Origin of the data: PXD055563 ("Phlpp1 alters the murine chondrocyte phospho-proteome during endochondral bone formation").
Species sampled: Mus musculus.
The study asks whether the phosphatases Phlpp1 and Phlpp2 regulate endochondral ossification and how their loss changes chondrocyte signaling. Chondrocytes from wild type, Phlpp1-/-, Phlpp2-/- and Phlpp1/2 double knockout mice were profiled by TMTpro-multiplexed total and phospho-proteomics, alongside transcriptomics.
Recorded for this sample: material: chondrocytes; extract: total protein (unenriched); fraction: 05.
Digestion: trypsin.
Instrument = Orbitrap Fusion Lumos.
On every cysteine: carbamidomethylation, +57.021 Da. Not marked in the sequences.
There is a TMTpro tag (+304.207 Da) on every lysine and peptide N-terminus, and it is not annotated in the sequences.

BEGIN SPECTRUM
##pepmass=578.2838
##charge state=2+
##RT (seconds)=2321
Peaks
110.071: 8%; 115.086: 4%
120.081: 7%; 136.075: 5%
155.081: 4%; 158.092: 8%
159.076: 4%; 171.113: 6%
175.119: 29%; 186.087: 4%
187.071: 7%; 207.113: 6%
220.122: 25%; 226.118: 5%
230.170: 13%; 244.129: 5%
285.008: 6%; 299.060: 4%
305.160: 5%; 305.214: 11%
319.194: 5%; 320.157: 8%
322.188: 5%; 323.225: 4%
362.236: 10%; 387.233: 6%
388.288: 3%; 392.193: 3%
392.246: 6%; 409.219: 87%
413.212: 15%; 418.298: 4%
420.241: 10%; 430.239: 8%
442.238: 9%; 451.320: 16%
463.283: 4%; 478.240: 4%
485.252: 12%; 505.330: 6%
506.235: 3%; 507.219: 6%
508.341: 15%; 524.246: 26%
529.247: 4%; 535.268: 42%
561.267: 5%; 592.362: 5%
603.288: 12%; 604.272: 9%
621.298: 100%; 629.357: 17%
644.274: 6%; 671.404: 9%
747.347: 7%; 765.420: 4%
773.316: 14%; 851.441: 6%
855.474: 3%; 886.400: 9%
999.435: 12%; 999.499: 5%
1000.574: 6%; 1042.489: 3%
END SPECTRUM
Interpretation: DDPN(deam)SFR [99%]
Elemental formula: C43[13C]7H75N11[15N]2O18
Theoretical neutral mass: 1154.5529 Da
Intensity explained: 52%
Species: Mus musculus
Measured neutral mass: 1154.553 Da
Residues whose order the peaks leave open: none
Ions assigned:
120.081	immonium F
158.092	y1-NH3
175.119	y1
305.160	y2-NH3
305.214	tag ion
322.188	y2
392.193	y3-NH3
392.246	a1
409.219	y3
420.241	b1
506.235	y4-H2O
507.219	y4-NH3
524.246	y4
535.268	b2
603.288	y5-H2O
604.272	y5-NH3
621.298	y5
747.347	b4